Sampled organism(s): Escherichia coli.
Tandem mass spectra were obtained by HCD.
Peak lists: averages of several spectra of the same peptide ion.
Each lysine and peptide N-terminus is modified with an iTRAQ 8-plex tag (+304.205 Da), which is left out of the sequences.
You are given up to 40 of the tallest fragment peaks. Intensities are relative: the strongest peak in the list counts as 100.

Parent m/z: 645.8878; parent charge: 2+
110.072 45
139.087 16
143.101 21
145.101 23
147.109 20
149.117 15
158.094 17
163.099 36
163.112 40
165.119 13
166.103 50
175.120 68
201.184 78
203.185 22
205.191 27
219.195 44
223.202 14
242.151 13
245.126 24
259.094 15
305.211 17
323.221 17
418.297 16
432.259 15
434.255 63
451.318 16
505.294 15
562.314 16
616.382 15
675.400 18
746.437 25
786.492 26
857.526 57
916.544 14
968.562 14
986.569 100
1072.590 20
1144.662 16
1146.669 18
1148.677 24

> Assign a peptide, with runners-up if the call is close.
{"EAGLALGLSR": 0.99}

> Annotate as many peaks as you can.
158.094 y1-NH3
175.120 y1
242.151 int(AGL)
245.126 y2-NH3
305.211 intact tag
432.259 y4
434.255 b1
505.294 b2
562.314 b3
616.382 y6
675.400 b4
746.437 b5
786.492 y8
857.526 y9
916.544 b7

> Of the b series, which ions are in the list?
b1, b2, b3, b4, b5 and b7.

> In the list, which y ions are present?
y1, y4, y6, y8 and y9.

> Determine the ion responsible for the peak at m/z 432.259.
m/z 432.259, ion y4, the last 4 residues (GLSR), charge 1+.

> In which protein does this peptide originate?
Glutamine transport system permease protein GlnP (glnP, P0AEQ6), residues 122 to 131.